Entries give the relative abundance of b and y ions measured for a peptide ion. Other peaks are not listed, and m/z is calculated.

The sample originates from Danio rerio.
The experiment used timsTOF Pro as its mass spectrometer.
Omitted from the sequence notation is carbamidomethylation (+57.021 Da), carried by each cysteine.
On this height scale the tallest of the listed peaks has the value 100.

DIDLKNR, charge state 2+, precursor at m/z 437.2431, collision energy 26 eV
229.118 | 7 [b2]; 344.145 | 13 [b3]; 417.257 | 28 [y3];
457.229 | 1 [b4]; 530.341 | 60 [y4]; 585.324 | 4 [b5];
645.368 | 100 [y5]; 758.452 | 7 [y6]

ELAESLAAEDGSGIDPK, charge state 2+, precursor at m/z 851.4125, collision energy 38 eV
243.134 | 51 [b2]; 244.166 | 80 [y2]; 314.171 | 92 [b3];
359.193 | 42 [y3]; 443.214 | 66 [b4]; 472.277 | 11 [y4];
529.298 | 54 [y5]; 530.246 | 61 [b5]; 616.330 | 33 [y6];
643.330 | 86 [b6]; 673.352 | 42 [y7]; 714.367 | 51 [b7];
785.404 | 11 [b8]; 788.378 | 39 [y8]; 914.447 | 12 [b9];
917.421 | 61 [y9]; 988.458 | 100 [y10]; 1059.495 | 86 [y11];
1172.579 | 13 [y12]; 1259.611 | 14 [y13]

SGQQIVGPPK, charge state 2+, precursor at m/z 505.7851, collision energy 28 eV
244.166 | 10 [y2]; 341.218 | 42 [y3]; 398.240 | 100 [y4];
401.178 | 21 [b4]; 497.308 | 25 [y5]; 514.262 | 5 [b5];
610.392 | 34 [y6]; 613.330 | 7 [b6]; 670.352 | 7 [b7];
738.451 | 26 [y7]; 866.509 | 5 [y8]; 923.531 | 8 [y9]